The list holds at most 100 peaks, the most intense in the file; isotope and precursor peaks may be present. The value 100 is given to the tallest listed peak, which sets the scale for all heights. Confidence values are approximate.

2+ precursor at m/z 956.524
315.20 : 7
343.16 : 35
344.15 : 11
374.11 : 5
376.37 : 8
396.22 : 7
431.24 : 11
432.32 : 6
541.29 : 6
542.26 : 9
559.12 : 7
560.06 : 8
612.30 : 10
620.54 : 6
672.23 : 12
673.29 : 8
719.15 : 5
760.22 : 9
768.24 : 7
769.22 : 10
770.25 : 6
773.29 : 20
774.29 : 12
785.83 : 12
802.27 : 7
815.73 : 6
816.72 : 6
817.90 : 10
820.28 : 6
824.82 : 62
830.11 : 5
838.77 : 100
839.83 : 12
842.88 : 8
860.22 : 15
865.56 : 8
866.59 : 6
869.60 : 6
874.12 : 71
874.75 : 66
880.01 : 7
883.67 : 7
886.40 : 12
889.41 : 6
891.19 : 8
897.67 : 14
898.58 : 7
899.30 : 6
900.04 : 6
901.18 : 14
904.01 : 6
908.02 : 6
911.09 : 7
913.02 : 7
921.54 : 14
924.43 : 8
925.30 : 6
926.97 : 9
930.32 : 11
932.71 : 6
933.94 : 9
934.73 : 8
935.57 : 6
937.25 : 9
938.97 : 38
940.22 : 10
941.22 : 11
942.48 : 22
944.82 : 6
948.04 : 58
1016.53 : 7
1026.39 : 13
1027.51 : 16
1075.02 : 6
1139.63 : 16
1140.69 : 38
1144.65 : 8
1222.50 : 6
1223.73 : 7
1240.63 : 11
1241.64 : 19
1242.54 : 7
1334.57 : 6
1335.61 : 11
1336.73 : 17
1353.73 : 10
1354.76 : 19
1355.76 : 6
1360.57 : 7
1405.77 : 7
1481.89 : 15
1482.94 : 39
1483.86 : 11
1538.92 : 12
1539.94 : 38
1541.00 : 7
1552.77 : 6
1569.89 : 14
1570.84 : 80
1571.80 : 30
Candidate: [+229.1629]-IPLSQEEITLQGHAF [confident, 99%]
Mods: a TMT 6/10/11-plex tag on the N-terminus
Elemental formula: C84[13C]4H139N20[15N]O26
Share of listed intensity explained: 32%
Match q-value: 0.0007
Protein: Methylcrotonoyl-CoA carboxylase subunit alpha, mitochondrial (MCCC1, Q96RQ3)
Protein's organism: Homo sapiens
Observed mass: 1911.033 Da
Specificity: one end was not made by the enzyme
Annotation:
ion	m/z
a1+	315.20
b1+	343.16
y3+	374.11
y4+	431.24
y5-H2O+	541.29
y5-NH3+	542.26
y5+	559.12
a4+	612.30
y6+	672.23
y7+	773.29
y7+ M+1	774.29
b13++	838.77
b14++	874.12
y8+	886.40
b6+	897.67
b6+ M+1	898.58
b7+	1026.39
b8+	1139.63
y10+	1144.65
b9-NH3+	1223.73
b9+	1240.63
b10-NH3+	1336.73
b10+	1353.73
b11+	1481.89
b12+	1538.92
y14-NH3+	1552.77
y14+	1569.89

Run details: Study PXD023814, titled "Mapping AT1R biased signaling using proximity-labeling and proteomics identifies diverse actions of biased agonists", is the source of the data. The sample under study is from Homo sapiens. Sample details: material: cells (streptavidin-enriched proximity-labeled proteins); genotype: doxycycline-inducible AT1R-APEX overexpression; extract: biotin-streptavidin enrichment; method: TMT multiplexed labeling, Orbitrap. The peptides come from proteins digested with trypsin. Tandem mass spectra were obtained by CID. MS2 resolution: low (0.5 m/z tolerance).